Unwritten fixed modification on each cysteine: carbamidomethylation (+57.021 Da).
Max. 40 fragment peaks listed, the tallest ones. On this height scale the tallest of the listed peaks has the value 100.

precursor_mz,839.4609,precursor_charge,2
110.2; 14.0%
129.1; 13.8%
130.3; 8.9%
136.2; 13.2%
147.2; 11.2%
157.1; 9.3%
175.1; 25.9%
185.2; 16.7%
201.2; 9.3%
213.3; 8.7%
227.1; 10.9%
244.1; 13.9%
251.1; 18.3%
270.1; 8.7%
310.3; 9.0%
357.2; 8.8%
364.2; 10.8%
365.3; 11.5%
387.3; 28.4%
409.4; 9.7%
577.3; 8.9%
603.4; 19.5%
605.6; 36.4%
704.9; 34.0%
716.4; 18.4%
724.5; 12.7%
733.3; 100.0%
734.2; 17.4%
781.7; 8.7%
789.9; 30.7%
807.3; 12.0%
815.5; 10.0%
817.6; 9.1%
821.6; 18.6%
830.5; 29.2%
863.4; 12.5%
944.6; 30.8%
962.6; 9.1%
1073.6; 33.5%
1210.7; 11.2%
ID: VLGPTHEEVITDLVR - near certain
Modifications: none
Theoretical neutral mass: 1676.9097 Da
Precursor mass error: -1.5 ppm
Explained intensity: 70%
Cleavages seen: 11 of 14
Measured neutral mass: 1676.907 Da
Specificity: one end was not made by the enzyme
Order not shown by the fragments: P4-T5, T11-D12, L13-V14
Peak labels:
- 175.1: y(1) +R
- 387.3: y(3) +LV
- 603.4: y(5) +TD
- 716.4: y(6) +I
- 815.5: y(7) +V
- 944.6: y(8) +E
- 1073.6: y(9) +E
- 1210.7: y(10) +H
- 605.6: y(10)²⁺
- 704.9: y(12)²⁺ +PT
- 733.3: y(13)²⁺ +G
- 789.9: y(14)²⁺ +L
- 213.3: b(2) +VL
- 270.1: b(3) +G
- 863.4: b(8)
- 962.6: b(9) +V
- 157.1: y(1)-H2O
- 724.5: y(13)-H2O²⁺
- 185.2: a(2)
- 577.3: a(6)
- 830.5: p-H2O²⁺
- 110.2: Imm-H

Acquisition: Experimental condition: organism: Salmonella enterica serovar Typhimurium; material: cells; medium: M9CA medium with glucose. Proteins were cut into peptides with trypsin. What were the spectra measured on? Orbitrap Fusion Lumos. Expect fragment mass errors of up to 0.5 m/z.